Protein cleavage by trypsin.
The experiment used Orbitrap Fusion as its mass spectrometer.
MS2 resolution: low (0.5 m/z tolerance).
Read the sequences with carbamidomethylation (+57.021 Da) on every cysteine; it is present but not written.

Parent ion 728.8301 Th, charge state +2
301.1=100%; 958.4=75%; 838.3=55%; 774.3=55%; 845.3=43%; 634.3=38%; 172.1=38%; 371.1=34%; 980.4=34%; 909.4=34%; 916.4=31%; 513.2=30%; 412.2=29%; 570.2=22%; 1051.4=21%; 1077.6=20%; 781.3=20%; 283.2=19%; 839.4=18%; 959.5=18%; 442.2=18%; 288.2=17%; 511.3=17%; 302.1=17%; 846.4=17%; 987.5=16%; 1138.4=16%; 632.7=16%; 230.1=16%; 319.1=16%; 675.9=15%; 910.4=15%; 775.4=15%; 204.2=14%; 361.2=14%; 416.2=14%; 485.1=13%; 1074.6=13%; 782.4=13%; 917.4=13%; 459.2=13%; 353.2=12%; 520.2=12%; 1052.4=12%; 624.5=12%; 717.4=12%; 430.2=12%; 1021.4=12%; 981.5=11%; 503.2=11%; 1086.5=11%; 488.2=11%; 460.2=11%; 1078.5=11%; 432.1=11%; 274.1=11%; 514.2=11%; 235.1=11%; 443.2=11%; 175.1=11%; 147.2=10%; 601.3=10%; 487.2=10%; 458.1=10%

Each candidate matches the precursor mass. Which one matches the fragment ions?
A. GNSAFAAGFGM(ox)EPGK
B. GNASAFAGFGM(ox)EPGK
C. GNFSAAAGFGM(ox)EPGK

GNFSAAAGFGM(ox)EPGK, candidate C. Matches (b and y ions) = 11 for A, 10 for B and 15 for C.

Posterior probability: 0.99
Identified fragments: 147.2 (y1), 172.1 (b2), 204.2 (y2), 283.2 (y3-H2O), 301.1 (y3), 319.1 (b3), 412.2 (y4-H2O), 430.2 (y4), 459.2 (b5-H2O), 520.2 (a6), 601.3 (b7-H2O), 634.3 (y6), 781.3 (y7), 838.3 (y8), 839.4 (y8 iso1), 909.4 (y9), 910.4 (y9 iso1), 980.4 (y10), 981.5 (y10 iso1), 1051.4 (y11), 1052.4 (y11 iso1), 1138.4 (y12 or b12-H2O)